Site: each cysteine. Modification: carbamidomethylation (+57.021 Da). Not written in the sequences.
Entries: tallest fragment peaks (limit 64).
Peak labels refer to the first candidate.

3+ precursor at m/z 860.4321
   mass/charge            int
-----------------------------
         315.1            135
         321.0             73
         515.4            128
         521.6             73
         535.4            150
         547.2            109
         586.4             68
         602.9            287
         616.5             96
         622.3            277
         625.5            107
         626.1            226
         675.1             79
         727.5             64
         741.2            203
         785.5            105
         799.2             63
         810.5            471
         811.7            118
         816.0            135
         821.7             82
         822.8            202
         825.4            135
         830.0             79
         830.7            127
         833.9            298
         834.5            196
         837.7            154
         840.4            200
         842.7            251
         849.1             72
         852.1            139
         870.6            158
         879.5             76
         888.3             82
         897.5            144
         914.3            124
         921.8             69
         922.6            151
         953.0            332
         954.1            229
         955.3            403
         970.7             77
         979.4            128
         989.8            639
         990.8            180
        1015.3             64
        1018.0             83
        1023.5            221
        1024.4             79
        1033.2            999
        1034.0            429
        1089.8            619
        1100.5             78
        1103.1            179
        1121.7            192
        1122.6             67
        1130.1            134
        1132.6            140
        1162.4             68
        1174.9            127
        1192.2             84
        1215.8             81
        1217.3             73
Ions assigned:
y5 535.4
y6 +S 622.3
y9 +GEI 921.8
y11 +AE 1121.7
y12(2+) +K 625.5
y13(2+) +V 675.1
y16(2+) +GEM 833.9
y19(2+) +ALQ 989.8
y20(2+) +S 1033.2
y21(2+) +L 1089.8
b3 +AEN 315.1
b5 +SL 515.4
b11 1100.5
b16(2+) 830.0
b19(2+) +GEI 979.4
b22(2+) +STL 1130.1
b24(2+) +SS 1217.3
b19-H2O(2+) 970.7
b12(2+) or y12-H2O(2+) 616.5
y17(2+) or b9-NH3 897.5
y11 isotope 1122.6
Call: AENSLSALQGEMVKAEGEISTLSSK
Est. probability: 99%
Modified residues: none
Chemical formula: C107H183N29O42S
Theoretical neutral mass: 2578.2796 Da
Precursor mass error: -2.0 ppm
Neutral mass: 2578.274 Da
Stretches of unproven order: A1-N3, A7-Q9, G10-E11, A15-E16, G17-I19, T21-L22

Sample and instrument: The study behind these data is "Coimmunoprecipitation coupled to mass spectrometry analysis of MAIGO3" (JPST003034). The sample was taken from Arabidopsis thaliana. Proteins were subjected to digestion with trypsin. Tandem mass spectra were obtained on LTQ Orbitrap by means of CID fragmentation. Low-resolution MS/MS; allow 0.5 m/z on fragment masses.